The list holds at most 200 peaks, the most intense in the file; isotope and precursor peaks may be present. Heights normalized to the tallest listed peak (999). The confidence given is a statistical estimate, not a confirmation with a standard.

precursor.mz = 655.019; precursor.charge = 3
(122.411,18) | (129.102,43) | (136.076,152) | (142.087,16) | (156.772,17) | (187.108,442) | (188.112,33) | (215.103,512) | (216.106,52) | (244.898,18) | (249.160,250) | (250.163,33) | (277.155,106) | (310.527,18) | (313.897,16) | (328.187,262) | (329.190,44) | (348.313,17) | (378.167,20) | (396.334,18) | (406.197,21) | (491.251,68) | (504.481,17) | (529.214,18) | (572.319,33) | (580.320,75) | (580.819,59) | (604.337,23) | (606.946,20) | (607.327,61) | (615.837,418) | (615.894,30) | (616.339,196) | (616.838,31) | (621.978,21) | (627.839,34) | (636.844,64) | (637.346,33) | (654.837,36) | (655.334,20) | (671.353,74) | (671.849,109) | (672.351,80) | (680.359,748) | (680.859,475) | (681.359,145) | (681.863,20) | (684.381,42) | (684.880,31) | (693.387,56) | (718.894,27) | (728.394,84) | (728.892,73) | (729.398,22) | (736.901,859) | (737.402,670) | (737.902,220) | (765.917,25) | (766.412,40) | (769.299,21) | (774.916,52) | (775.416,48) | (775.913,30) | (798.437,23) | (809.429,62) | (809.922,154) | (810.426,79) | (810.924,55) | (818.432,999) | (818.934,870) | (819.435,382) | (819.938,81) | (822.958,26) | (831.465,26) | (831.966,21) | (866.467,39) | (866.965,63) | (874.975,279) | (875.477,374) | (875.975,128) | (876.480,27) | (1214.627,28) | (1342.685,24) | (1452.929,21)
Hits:
1. DVIYIEANSGAVKRQGRS [0.90]
Chemical formula: C83H139N27O28 | Calculated monoisotopic mass: 1962.0283 Da | Share of listed intensity explained: 90% | Bonds covered: 6 of 17 | Neutral mass: 1962.035 Da | Residues whose order the peaks leave open: D1-V2, N8-S18
Peak assignments: 580.320 -> y11^2+, 615.837 -> y12^2+, 680.359 -> y13^2+, 736.901 -> y14^2+, 818.432 -> y15^2+, 874.975 -> y16^2+, 215.103 -> b2, 328.187 -> b3, 491.251 -> b4, 604.337 -> b5, 607.327 -> y12-NH3^2+, 671.353 -> y13-H2O^2+, 728.394 -> y14-NH3^2+, 809.429 -> y15-H2O^2+, 809.922 -> y15-NH3^2+, 866.467 -> y16-NH3^2+, 671.849 -> b13-H2O^2+, 187.108 -> a2, 249.160 -> internal IY-CO, 277.155 -> internal IY, 406.197 -> internal YIE, 136.076 -> Y immonium, 188.112 -> a2 M+1, 216.106 -> b2 M+1, 250.163 -> internal IY-CO M+1, 329.190 -> b3 M+1, 580.819 -> y11^2+ M+1, 616.339 -> y12^2+ M+1, 616.838 -> y12^2+ M+2, 672.351 -> b13-H2O^2+ M+1, 680.859 -> y13^2+ M+1, 681.359 -> y13^2+ M+2, 681.863 -> y13^2+ M+3, 728.892 -> y14-NH3^2+ M+1, 729.398 -> y14-NH3^2+ M+2, 737.402 -> y14^2+ M+1, 737.902 -> y14^2+ M+2, 810.426 -> y15-NH3^2+ M+1, 810.924 -> y15-NH3^2+ M+2, 818.934 -> y15^2+ M+1, 819.435 -> y15^2+ M+2, 819.938 -> y15^2+ M+3, 866.965 -> y16-NH3^2+ M+1, 875.477 -> y16^2+ M+1, 875.975 -> y16^2+ M+2, 876.480 -> y16^2+ M+3

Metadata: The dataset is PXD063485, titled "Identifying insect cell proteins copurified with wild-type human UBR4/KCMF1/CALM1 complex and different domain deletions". The sample was taken from Trichoplusia ni. Cleaved with Asp-N. Fragmentation was carried out by HCD, with Orbitrap Exploris 480 as the instrument.